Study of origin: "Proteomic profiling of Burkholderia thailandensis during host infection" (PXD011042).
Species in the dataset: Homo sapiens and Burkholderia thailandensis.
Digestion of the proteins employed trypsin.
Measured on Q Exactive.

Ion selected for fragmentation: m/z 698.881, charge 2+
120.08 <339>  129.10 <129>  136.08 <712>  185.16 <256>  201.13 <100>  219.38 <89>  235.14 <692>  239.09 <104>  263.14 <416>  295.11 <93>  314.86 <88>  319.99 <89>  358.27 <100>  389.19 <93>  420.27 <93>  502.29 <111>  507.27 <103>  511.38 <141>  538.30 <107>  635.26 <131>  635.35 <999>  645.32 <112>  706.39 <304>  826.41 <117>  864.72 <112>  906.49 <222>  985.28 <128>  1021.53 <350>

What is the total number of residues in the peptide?
Peptide length = 12 residues.

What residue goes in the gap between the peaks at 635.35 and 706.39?
Observed difference: 71.04. Matching residue: alanine (A). Residue mass: 71.04.

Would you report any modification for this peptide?
Negative.

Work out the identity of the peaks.
538.30  y4
635.35  y5 +P
706.39  y6 +A
1021.53  y9 +DSL
263.14  b2 +VY
129.10  y1-H2O
235.14  a2
120.08  imm. F
136.08  imm. Y

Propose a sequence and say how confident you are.
1. VYLDSLAPPFFK	high, 99%

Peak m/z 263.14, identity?
The signal at m/z 263.14 is annotated b2: the first 2 residues (VY), charge 1+.